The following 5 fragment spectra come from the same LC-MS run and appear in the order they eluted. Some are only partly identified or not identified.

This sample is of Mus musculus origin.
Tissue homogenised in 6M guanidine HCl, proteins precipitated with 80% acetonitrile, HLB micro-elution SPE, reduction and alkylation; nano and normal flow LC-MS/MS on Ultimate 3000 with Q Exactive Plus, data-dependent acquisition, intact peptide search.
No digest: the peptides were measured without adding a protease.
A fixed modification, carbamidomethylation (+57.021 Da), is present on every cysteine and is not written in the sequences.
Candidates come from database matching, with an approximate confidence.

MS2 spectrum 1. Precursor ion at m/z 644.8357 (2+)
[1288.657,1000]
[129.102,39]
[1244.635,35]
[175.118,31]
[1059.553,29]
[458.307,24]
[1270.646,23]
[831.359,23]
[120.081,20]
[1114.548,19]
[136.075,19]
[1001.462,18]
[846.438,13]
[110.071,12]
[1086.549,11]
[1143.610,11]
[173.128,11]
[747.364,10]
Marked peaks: 175.12 (y1), 458.31 (y4), 831.36 (b7), 1001.46 (b9), 1114.55 (b10), 1059.55 (y9-NH3), 1086.55 (a10), 1288.66 (p), 136.08 (immonium Y)
Peptide: [Gln->pyro-Glu]-QTPSYRDAVLR (confidence 90%)
Modifications: cyclisation to pyroglutamate on the N-terminus; Share of listed intensity explained: 87%

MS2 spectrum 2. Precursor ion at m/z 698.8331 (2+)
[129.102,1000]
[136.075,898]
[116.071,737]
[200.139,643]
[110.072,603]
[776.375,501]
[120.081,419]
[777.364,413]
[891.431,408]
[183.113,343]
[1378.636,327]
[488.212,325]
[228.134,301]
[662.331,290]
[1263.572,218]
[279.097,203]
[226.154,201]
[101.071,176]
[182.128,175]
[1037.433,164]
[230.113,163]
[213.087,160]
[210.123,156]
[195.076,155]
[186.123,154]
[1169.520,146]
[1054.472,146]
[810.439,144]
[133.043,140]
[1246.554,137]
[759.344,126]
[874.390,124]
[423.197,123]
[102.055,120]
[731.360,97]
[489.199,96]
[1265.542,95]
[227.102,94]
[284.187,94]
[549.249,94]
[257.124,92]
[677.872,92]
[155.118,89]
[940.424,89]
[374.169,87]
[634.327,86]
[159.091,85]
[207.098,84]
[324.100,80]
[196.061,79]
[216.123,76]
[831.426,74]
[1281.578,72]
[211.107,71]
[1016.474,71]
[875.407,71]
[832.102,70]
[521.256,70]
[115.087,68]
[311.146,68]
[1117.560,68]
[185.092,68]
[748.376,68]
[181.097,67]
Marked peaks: 116.07 (y1), 230.11 (y2), 891.43 (y7), 1169.52 (y9), 228.13 (b2), 731.36 (b6), 1054.47 (b8), 1281.58 (b10), 213.09 (y2-NH3), 777.36 (y6-NH3), 210.12 (b2-H2O), 211.11 (b2-NH3), 374.17 (b3-NH3), 488.21 (b4-H2O), 489.20 (b4-NH3), 1037.43 (b8-NH3), 1263.57 (b10-H2O), 101.07 (a1), 200.14 (a2), 226.15 (PK internal), 279.10 (YD internal), 324.10 (YC internal), 549.25 (PKYC internal), 662.33 (PKYCL internal), 776.38 (PKYCLN internal), 133.04 (immonium C(cam)), 136.08 (immonium Y)
Peptide: QVYDPKYCLNP (confidence 98%)
Modifications: only the fixed ones; Share of listed intensity explained: 55%; From protein: Calponin-1 (Cnn1, Q08091)

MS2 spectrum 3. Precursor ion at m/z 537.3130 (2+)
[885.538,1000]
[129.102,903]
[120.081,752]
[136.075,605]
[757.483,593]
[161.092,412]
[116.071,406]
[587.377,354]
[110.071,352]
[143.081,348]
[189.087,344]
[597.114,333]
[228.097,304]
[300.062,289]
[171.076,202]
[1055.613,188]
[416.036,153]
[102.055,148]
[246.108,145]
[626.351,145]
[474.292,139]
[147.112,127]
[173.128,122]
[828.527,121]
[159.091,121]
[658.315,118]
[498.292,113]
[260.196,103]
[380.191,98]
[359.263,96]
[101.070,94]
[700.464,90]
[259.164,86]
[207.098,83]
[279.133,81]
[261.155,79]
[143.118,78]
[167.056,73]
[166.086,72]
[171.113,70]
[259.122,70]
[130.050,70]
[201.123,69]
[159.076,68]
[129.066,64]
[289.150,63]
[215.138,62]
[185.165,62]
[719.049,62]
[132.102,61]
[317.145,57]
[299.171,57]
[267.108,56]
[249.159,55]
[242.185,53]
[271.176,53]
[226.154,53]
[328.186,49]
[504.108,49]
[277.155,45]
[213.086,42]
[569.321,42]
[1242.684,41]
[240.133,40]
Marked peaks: 147.11 (y1), 260.20 (y2), 359.26 (y3), 474.29 (y4), 587.38 (y5), 700.46 (y6), 757.48 (y7), 828.53 (y8), 885.54 (y9), 189.09 (b2), 246.11 (b3), 317.15 (b4), 129.10 (y1-H2O), 242.19 (y2-H2O), 171.08 (b2-H2O), 228.10 (b3-H2O), 161.09 (a2), 289.15 (a4), 299.17 (GAGI internal), 328.19 (IDV internal)
Peptide: STGAGIIDVIK (confidence 99%)
Modifications: none; Share of listed intensity explained: 46%; From protein: Chitinase-like protein 3 (Chil3, O35744)

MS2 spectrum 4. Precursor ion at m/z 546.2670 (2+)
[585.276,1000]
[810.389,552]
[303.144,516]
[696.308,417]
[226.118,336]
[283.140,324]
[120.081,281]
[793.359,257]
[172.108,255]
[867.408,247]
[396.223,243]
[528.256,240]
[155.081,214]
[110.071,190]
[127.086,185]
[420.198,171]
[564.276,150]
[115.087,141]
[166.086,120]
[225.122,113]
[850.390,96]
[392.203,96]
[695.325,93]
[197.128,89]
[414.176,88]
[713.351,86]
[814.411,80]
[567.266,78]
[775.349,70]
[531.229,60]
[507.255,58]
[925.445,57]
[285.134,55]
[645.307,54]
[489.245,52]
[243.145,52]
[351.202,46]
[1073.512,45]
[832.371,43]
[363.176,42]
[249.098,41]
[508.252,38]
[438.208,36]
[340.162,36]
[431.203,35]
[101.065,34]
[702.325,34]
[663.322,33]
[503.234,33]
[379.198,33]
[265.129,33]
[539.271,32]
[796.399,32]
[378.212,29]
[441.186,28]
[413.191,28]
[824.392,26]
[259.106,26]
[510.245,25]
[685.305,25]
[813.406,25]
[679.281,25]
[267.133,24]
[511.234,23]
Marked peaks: 166.09 (y1), 303.14 (y2), 431.20 (y3), 528.26 (y4), 585.28 (y5), 810.39 (y7), 867.41 (y8), 225.12 (b2), 379.20 (b4), 507.26 (b5), 564.28 (b6), 285.13 (y2-H2O), 413.19 (y3-H2O), 414.18 (y3-NH3), 510.25 (y4-H2O), 511.23 (y4-NH3), 696.31 (y6-NH3), 793.36 (y7-NH3), 850.39 (y8-NH3), 489.25 (b5-H2O), 197.13 (a2), 351.20 (a4), 127.09 (GP-CO internal), 155.08 (GP internal), 226.12 (PQ internal), 283.14 (GPQ internal), 340.16 (GPQG internal), 363.18 (PQH internal), 396.22 (LGPQ internal), 420.20 (GPQH internal), 508.25 (PQGPQ internal), 645.31 (PQGPQH internal), 110.07 (immonium H), 120.08 (immonium F)
Peptide: [Gln->pyro-Glu]-QLGPQGPQHF (confidence 99%)
Modifications: cyclisation to pyroglutamate on the N-terminus; Share of listed intensity explained: 79%; From protein: Gastrin (Gast, P48757)

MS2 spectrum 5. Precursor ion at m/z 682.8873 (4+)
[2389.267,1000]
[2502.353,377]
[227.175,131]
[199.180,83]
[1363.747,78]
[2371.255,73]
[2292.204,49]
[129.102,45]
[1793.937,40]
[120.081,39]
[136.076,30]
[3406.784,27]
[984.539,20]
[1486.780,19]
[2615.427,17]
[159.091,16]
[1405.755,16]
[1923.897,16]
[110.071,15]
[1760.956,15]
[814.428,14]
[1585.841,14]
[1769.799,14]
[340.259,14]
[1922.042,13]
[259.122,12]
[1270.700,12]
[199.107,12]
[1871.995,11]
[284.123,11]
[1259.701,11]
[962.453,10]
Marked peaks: none made
Peptide: not identified